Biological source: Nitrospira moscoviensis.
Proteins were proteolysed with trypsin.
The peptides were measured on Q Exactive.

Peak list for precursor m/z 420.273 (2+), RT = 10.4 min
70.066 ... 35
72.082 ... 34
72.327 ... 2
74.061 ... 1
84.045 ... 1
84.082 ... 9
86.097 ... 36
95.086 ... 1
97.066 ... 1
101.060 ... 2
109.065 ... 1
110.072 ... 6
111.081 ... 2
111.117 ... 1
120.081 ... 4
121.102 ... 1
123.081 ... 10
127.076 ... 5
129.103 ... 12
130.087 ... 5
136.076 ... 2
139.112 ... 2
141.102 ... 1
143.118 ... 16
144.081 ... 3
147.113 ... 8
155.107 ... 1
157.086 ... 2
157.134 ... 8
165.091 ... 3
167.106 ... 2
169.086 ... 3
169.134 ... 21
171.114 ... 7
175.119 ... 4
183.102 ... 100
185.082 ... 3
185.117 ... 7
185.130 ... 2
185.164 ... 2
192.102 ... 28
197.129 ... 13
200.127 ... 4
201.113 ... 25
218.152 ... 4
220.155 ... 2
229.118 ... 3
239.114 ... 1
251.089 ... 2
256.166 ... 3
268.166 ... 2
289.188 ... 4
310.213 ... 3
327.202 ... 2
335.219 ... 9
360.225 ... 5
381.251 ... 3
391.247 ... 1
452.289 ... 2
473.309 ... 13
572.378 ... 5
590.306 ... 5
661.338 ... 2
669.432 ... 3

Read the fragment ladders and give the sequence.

Given a precursor m/z of 420.273 and a charge of 2+, the neutral mass equals 838.531 Da.

The y ladder begins at 19.018 (water plus a proton) and is read from the C-terminus:
y1 147.113: +128.095 = K
y2 218.152: +71.039 = A
y3 289.188: +71.036 = A
y4 360.225: +71.037 = A
y5 473.309: +113.084 = L/I
y6 572.378: +99.069 = V
y7 669.432: +97.054 = P
MH+ exceeds the last y ion by 170.11, corresponding to maybe A + V, or G + L/I; order not shown

We read the b series from the N-terminus, starting from a proton (1.007):
b2 171.114: +170.107 = maybe A + V, or G + L/I; order not shown
b3 268.166: +97.052 = P

Putting the steps together: {170.107}PVLAAAK. This is not a full sequence. Leu and Ile weigh the same, so both are written L.

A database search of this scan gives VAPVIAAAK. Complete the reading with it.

170.107 Da is VA, whose residues add up to 170.106.
Its calculated mass is 838.528 Da, and the precursor gives 838.531.

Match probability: 99%
Fragment annotation: y1+ at 147.113; y2+ at 218.152; y3+ at 289.188; y4+ at 360.225; y5+ at 473.309; y6+ at 572.378; y7+ at 669.432; y7++ at 335.219; b2+ at 171.114; b3+ at 268.166; y1-H2O+ at 129.103; y1-NH3+ at 130.087; a2+ at 143.118; int IAA at 256.166; int PVI at 310.213; int IAAA at 327.202; int APVI at 381.251; int PVIAA at 452.289; imm P at 70.066; imm V at 72.082; imm K-NH3 at 84.082; imm L/I at 86.097